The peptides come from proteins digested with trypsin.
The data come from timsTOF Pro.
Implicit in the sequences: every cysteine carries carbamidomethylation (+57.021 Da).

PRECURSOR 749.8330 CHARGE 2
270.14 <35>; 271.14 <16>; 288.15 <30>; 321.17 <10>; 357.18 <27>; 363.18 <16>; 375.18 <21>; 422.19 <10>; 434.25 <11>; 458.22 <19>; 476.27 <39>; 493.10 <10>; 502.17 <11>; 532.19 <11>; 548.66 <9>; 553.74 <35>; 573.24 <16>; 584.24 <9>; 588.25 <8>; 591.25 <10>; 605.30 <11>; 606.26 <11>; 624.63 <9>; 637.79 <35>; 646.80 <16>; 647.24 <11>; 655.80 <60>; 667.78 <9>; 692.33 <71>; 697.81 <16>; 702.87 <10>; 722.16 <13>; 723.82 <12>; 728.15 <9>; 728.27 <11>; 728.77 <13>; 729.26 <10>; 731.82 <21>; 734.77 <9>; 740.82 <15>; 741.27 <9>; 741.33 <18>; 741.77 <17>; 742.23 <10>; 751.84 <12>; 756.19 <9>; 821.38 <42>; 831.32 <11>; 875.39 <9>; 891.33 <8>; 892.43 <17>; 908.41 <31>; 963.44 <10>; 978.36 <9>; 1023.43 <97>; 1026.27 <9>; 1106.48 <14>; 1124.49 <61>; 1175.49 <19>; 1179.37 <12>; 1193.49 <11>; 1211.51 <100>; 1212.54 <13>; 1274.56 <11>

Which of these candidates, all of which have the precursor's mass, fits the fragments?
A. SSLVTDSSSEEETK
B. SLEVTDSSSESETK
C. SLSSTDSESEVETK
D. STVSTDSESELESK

Select D (STVSTDSESELESK). Matching the b and y ions to the spectrum gives 2 for A, 0 for B, 10 for C and 12 for D.

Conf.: 99%
Interpreted peaks:
ion	m/z
y3	363.18
y4	476.27
y6	692.33
y7	821.38
y8	908.41
y9	1023.43
y10	1124.49
y11	1211.51
y11++	606.26
y12++	655.80
b4	375.18
b6	591.25
y10-H2O	1106.48
y10-H2O++	553.74
y11-H2O	1193.49
y13-NH3++	697.81
b3-H2O	270.14
b4-H2O	357.18
b5-H2O	458.22
b6-H2O	573.24
precursor-H2O++	740.82
precursor-NH3++	741.33